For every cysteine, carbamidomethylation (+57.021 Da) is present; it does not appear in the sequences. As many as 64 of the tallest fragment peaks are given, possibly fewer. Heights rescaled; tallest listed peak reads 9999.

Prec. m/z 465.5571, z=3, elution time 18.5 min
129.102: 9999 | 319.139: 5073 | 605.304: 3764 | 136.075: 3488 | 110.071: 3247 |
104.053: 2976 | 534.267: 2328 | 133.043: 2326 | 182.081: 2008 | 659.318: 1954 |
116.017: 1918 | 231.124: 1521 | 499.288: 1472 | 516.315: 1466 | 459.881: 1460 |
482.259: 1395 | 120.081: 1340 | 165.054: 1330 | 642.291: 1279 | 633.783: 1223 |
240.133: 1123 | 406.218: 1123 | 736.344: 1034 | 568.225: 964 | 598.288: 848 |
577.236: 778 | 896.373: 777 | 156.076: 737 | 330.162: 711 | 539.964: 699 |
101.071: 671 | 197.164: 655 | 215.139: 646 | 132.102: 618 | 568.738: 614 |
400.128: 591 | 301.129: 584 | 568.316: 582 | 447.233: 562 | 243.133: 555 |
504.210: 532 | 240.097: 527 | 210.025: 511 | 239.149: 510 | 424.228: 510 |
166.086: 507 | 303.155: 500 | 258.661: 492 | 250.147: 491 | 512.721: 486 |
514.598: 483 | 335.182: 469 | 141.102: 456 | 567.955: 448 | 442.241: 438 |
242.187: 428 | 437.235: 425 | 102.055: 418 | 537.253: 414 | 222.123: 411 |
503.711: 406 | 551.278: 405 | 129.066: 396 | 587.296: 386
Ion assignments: 182.081 [y1], 319.139 [y2], 447.233 [y3], 534.267 [y4], 605.304 [y5], 303.155 [y5(2+)], 736.344 [y6], 896.373 [y7], 512.721 [y8(2+)], 577.236 [y9(2+)], 633.783 [y10(2+)], 242.187 [b2], 499.288 [b4], 250.147 [b4(2+)], 659.318 [b5], 330.162 [b5(2+)], 301.129 [y2-H2O], 587.296 [y5-H2O], 503.711 [y8-H2O(2+)], 504.210 [y8-NH3(2+)], 482.259 [b4-NH3], 642.291 [b5-NH3], 598.288 [b10-H2O(2+)], 459.881 [parent-NH3(3+)], 215.139 [internal LE-CO], 243.133 [internal LE], 424.228 [internal ASKH], 101.071 [Imm-Q], 102.055 [Imm-E], 104.053 [Imm-M], 110.071 [Imm-H], 133.043 [Imm-C(cam)], 136.075 [Imm-Y]
Plausible peptides:
#1 KLEQCMASKHY	very high, 99%
Elemental formula: C59H95N17O18S2 | Theoretical neutral mass: 1393.6482 Da | Bonds covered: 10 of 10 | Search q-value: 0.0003 | Organism: Homo sapiens | Measured neutral mass: 1393.649 Da | Termini: one end was not made by the enzyme

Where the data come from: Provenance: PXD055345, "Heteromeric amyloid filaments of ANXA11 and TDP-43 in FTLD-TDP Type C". The sample comes from Homo sapiens. The digestion used chymotrypsin. How were the spectra acquired? On Q Exactive Plus, using HCD.